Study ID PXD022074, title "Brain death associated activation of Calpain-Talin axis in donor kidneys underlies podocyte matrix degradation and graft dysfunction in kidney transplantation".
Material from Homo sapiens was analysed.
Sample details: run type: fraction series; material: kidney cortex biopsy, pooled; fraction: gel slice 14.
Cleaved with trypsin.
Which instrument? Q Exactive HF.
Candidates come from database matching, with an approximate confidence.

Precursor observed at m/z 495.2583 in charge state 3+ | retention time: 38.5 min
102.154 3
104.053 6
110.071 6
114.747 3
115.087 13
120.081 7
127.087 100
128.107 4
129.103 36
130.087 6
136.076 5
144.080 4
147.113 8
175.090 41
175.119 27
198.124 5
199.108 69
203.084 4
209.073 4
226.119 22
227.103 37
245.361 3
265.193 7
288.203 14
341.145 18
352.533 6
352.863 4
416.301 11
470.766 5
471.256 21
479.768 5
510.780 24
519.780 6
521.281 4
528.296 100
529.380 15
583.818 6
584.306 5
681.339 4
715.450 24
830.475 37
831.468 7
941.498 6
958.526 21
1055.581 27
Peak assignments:
- y1, 175.119
- y2, 288.203
- y3, 416.301
- y4, 529.380
- y4++, 265.193
- y6, 715.450
- y7, 830.475
- y8, 958.526
- y8++, 479.768
- y9, 1055.581
- y9++, 528.296
- b2, 203.084
- y8-NH3, 941.498
- y8-H2O++, 470.766
- y8-NH3++, 471.256
- y9-NH3++, 519.780
- y10-H2O++, 583.818
- y10-NH3++, 584.306
- a2, 175.090
- internal PQ-CO, 198.124
- internal PE-CO, 199.108
- internal PQ, 226.119
- internal PE, 227.103
- internal PQD, 341.145
- immonium M, 104.053
Possible identities:
#1 AMPEPQDGELKIR (prob. 99%)
Error: +2.0 ppm; Matched intensity: 68%; Bond coverage: 9 of 12; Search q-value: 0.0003; Protein: Synaptic vesicle membrane protein VAT-1 homolog-like (VAT1L, Q9HCJ6); Location: 62-74; Precursor neutral mass: 1482.753 Da; Residues the ladder does not order: A1-M2, P3-E4, G8-E9